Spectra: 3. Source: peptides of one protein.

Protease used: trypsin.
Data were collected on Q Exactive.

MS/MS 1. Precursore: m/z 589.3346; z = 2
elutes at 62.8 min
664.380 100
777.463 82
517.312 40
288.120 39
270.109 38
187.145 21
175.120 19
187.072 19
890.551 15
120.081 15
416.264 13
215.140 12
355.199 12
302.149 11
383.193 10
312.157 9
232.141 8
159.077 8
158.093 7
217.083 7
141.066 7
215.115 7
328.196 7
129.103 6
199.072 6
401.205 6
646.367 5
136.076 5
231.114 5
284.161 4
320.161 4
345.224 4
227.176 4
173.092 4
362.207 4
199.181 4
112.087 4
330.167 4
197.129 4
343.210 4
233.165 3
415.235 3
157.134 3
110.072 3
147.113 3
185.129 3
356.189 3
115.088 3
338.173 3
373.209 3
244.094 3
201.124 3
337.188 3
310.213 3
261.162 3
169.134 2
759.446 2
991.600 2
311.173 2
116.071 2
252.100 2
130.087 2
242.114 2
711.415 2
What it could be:
1. ADTLLFTALGR	very strong
What each peak is: y6 = 664.380, y7 = 777.463, y5 = 517.312, b3 = 288.120, b3-18 = 270.109, TL-28 internal = 187.145, y1 = 175.120, b2 = 187.072, y8 = 890.551, Imm-F = 120.081, y4 = 416.264, TL internal = 215.140, FTA-18 internal = 302.149, b4-18 = 383.193, DTL-18 internal = 312.157, y2 = 232.141, a2 = 159.077, y1-17 = 158.093, DT internal = 217.083, y2-17 = 215.115, y3-17 = 328.196, DT-18 internal = 199.072, b4 = 401.205, y6-18 = 646.367, FTA internal = 320.161, y3 = 345.224, LL internal = 227.176, TA internal = 173.092, LFT internal = 362.207, LL-28 internal = 199.181, Imm-R-17 = 112.087, DTL internal = 330.167, TL-18 internal = 197.129, LF-28 internal = 233.165, AL-28 internal = 157.134, AL internal = 185.129, a4 = 373.209, LF internal = 261.162, y9 = 991.600

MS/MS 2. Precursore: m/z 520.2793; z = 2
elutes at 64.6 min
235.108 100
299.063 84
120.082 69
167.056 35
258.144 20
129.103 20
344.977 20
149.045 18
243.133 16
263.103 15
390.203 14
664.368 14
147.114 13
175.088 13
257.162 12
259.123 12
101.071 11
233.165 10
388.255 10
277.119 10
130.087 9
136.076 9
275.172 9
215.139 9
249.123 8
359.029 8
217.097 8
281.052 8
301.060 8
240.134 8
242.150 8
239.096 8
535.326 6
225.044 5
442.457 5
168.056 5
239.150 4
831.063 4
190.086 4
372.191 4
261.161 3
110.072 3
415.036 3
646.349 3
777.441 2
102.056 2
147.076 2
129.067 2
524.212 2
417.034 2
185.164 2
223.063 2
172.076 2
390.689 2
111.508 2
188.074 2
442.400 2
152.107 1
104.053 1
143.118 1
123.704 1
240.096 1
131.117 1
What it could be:
1. DFIEFLQK	very strong
What each peak is: a2 = 235.108, Imm-F = 120.082, y2-17 = 258.144, y1-18 = 129.103, b2 = 263.103, FIE internal = 390.203, y5 = 664.368, y1 = 147.114, y2-18 = 257.162, Imm-Q = 101.071, y3 = 388.255, y1-17 = 130.087, y2 = 275.172, y4 = 535.326, FIE-18 internal = 372.191, Imm-E = 102.056

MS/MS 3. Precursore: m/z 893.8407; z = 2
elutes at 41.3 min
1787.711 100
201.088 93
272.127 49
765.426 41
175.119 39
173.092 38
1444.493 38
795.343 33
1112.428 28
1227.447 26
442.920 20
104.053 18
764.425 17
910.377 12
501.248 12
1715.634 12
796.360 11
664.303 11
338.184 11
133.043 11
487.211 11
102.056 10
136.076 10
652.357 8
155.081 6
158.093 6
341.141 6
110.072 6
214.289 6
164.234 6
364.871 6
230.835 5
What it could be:
1. AEAAGC(+57.02)DSDDMYYYR	very strong
What each peak is: b2 = 201.088, b3 = 272.127, y1 = 175.119, a2 = 173.092, y11 = 1444.493, y5 = 795.343, y8 = 1112.428, y9 = 1227.447, Imm-M = 104.053, y6 = 910.377, y3 = 501.248, y14 = 1715.634, y4 = 664.303, y2 = 338.184, Imm-C(cam) = 133.043, Imm-E = 102.056, Imm-Y = 136.076, y1-17 = 158.093

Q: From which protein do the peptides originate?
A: TPR repeat-containing protein TP_0095 (FUT82_03915, A0A0B7GRR9, Treponema phagedenis).

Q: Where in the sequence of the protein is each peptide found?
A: AEAAGCDSDDMYYYR (360-374), ADTLLFTALGR (401-411), DFIEFLQK (476-483).

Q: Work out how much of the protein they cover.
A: They cover 34 of 622 residues (5%).